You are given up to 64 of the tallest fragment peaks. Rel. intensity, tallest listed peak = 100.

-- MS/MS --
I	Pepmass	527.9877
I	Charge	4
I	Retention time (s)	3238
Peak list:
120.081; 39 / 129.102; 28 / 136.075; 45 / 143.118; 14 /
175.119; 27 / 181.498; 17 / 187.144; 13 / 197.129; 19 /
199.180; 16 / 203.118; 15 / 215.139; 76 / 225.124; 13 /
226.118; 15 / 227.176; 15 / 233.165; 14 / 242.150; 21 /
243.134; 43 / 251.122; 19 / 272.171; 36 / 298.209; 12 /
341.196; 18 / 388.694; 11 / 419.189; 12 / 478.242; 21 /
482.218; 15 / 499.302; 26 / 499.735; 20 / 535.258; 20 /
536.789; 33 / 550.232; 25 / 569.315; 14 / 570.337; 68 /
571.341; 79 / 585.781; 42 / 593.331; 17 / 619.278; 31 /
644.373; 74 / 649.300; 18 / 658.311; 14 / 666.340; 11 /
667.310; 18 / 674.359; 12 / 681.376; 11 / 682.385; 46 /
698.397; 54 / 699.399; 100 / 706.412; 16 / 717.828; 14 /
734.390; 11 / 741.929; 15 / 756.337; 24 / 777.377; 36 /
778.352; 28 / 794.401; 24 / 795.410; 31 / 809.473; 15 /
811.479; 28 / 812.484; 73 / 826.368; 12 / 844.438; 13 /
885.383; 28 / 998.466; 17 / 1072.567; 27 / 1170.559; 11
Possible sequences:
#1 LTDGAGC[Carbamidomethyl]TYTAIEHHFC[Carbamidomethyl]R	0.99
Modifications: carbamidomethylation on C7 and carbamidomethylation on C17 | Chemical formula: C89H133N27O29S2 | Monoisotopic mass: 2107.9204 Da | Precursor error: +0.6 ppm | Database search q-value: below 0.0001 | Measured neutral mass: 2107.922 Da | Residues the ladder does not order: L1-T2, D3-A5, G6-C7, F16-C17
Fragment matches: 215.139 is b2; 136.075 is immonium Y; 585.781 is y9^2; 120.081 is immonium F; 619.278 is y4; 885.383 is y6; 175.119 is y1; 756.337 is y5; 535.258 is y8^2; 499.735 is y7^2; 197.129 is b2-18; 667.310 is y10^2; 998.466 is y7; 482.218 is y3; 717.828 is y11^2; 658.311 is y10-18^2; 187.144 is a2; 826.368 is y13^2; 1170.559 is y9
Likely co-fragmented peptide: ELLQANLPR (2+), giving 243.134 is b2; 272.171 is y2; 499.302 is y4; 570.337 is y5; 698.397 is y6; 811.479 is y7

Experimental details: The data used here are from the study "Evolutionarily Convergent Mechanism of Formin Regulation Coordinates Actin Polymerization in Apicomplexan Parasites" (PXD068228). Origin (species): Toxoplasma gondii ME49. The proteins were cleaved with trypsin. The experiment used Orbitrap Eclipse as its mass spectrometer.